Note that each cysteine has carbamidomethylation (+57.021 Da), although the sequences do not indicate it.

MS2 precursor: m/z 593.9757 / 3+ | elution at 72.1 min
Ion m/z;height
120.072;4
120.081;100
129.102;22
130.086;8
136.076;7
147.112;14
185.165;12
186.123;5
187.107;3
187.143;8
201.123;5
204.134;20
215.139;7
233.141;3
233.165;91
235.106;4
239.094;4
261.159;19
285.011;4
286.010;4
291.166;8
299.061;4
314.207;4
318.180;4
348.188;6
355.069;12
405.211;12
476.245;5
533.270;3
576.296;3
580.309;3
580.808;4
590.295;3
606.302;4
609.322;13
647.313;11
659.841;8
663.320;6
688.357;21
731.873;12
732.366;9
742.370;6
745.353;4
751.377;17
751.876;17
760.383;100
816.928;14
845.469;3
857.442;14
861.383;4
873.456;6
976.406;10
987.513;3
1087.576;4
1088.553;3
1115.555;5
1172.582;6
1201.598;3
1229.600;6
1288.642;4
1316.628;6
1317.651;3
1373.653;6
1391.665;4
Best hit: FLGSGTGFRPIGGGAGGSGK, probability 99%
Calculated monoisotopic mass: 1778.9064 Da | Mass error: -0.6 ppm | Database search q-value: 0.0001 | Protein match: Exostosin-like 3 (EXTL3, O43909) | Location: 629-648 | Observed mass: 1778.905 Da
Peak identities: y1 at 147.112 | y2 at 204.134 | y3 at 291.166 | y4 at 348.188 | y6 at 476.245 | y7 at 533.270 | y8 at 590.295 | y9 at 647.313 | y10 at 760.383 | y11 at 857.442 | y13^2+ at 580.808 | y14^2+ at 609.322 | y15^2+ at 659.841 | y17^2+ at 731.873 | y19^2+ at 816.928 | b2 at 261.159 | b3 at 318.180 | b4 at 405.211 | b15^2+ at 688.357 | y1-H2O at 129.102 | y1-NH3 at 130.086 | y2-H2O at 186.123 | y2-NH3 at 187.107 | y18-H2O^2+ at 751.377 | y18-NH3^2+ at 751.876 | a2 at 233.165 | imm(F) at 120.081

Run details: Material from Homo sapiens was analysed. The sample: strain: HEK 293 Jump In T-REx; material: cells; genotype: overexpression of strep-HA-tagged SLC15A3; treatment: doxycycline induction; dose: 1 µg/mL doxycycline; time: 24 h induction; medium: high-glucose DMEM with 10% FBS; extract: StrepTactin affinity purification. Cleaved with trypsin. The mass spectrometer used was Q Exactive, with HCD as the fragmentation method.